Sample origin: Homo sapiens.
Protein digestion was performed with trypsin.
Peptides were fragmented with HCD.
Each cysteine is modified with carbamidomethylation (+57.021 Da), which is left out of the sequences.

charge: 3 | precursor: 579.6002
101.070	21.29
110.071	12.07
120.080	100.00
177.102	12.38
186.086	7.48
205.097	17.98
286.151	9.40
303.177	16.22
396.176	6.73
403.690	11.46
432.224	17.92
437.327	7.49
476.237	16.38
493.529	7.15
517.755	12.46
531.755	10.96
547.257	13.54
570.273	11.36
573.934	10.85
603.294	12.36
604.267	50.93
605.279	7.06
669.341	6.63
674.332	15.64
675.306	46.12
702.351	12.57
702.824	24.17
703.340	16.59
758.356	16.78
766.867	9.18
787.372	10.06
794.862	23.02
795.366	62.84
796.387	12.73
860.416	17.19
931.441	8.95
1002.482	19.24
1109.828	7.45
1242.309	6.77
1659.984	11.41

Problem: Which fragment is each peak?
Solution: imm F 120.080; y_17++ 795.366; y_6 604.267; y_7 675.306; y_15++ 702.824; imm Q 101.070; y_11 1002.482; b_2 205.097; y_4 432.224; y_16-NH3++ 758.356; y_3 303.177; y_5 547.257; a_2 177.102; imm H 110.071; b_8++ 403.690; y_12++ 570.273; b_11++ 531.755; p-NH3+++ 573.934; y_3-NH3 286.151; y_16++ 766.867; y_10 931.441

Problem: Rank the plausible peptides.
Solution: FGQGAHHAAGQAGN[Deamidated]EAGR
Estimated confidence: almost certain
Next best: n/a

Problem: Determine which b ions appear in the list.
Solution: b2, b8 and b11.